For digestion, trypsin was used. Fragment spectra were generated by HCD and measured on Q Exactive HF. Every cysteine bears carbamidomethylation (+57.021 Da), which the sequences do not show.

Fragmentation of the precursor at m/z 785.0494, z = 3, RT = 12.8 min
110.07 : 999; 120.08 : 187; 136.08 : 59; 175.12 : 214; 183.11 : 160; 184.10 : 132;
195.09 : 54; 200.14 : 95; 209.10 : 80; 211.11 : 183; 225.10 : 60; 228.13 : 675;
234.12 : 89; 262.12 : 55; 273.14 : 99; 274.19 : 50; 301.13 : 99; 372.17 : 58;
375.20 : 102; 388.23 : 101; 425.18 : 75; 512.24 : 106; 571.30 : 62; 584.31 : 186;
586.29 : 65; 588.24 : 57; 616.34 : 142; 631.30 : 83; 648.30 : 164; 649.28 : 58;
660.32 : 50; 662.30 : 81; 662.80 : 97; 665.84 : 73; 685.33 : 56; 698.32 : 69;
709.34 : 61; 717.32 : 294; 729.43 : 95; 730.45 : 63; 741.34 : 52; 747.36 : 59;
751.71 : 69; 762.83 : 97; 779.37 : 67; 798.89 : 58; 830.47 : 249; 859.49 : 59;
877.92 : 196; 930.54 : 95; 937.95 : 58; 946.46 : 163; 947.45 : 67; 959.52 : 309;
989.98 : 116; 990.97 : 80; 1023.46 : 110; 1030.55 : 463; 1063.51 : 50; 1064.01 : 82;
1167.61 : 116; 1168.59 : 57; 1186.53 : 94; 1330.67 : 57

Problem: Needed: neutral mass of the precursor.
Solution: 2352.126 Da = 3 × (m/z − 1.00728).

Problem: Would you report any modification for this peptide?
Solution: Affirmative: succinylation on K16.

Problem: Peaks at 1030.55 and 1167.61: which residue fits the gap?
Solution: The step is 137.06; histidine (H) has residue mass 137.06 and matches it.

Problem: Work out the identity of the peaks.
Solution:
- 175.12: y1
- 274.19: y2
- 388.23: y3
- 616.34: y4
- 729.43: y5
- 830.47: y6
- 959.52: y7
- 1030.55: y8
- 1167.61: y9
- 584.31: y9++
- 1330.67: y10
- 665.84: y10++
- 798.89: y12++
- 877.92: y14++
- 946.46: y15++
- 989.98: y16++
- 660.32: y16+++
- 1063.51: y17++
- 709.34: y17+++
- 747.36: y18+++
- 228.13: b2
- 375.20: b3
- 1023.46: b9
- 512.24: b9++
- 1186.53: b10
- 662.30: b11++
- 937.95: y15-NH3++
- 211.11: b2-NH3
- 200.14: a2
- 779.37: precursor-NH3+++
- 195.09: int. HG
- 209.10: int. HA
- 225.10: int. SH
- 234.12: int. NF-CO
- 262.12: int. NF
- 273.14: int. YH-CO
- 301.13: int. YH
- 372.17: int. FSH
- 425.18: int. GTHE
- 110.07: imm. H
- 120.08: imm. F
- 136.08: imm. Y
- 662.80: b11++ iso1
- 1064.01: y17++ iso1

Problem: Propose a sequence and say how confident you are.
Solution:
#1 LNFSHGTHEYHAETIK(succ)NVR (99%)